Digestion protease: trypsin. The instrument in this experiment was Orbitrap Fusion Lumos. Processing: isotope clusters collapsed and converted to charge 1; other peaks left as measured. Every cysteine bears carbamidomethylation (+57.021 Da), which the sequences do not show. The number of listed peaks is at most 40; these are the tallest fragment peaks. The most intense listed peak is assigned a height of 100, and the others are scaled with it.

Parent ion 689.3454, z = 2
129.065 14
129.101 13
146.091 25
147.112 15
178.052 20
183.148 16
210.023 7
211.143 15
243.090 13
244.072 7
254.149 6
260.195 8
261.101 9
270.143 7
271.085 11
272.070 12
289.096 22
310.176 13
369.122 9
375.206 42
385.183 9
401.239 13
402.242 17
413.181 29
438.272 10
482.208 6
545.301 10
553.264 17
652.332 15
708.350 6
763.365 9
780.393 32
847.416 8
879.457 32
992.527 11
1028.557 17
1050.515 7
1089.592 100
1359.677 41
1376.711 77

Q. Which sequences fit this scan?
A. QCPLVQVNEYK
Probability correct: 0.99

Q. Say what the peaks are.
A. y1-H2O (129.10), y1 (147.11), internal-PL-CO (183.15), internal-PL (211.14), a2 (261.10), b2-H2O (271.09), b2-NH3 (272.07), b2 (289.10), y2 (310.18), b3-NH3 (369.12), internal-PLVQ (438.27), b4-NH3 (482.21), y9++ (545.30), y4 (553.26), y5 (652.33), b6-H2O (708.35), y6-NH3 (763.37), y6 (780.39), y7 (879.46), y8 (992.53), b9-H2O (1050.52), y9 (1089.59)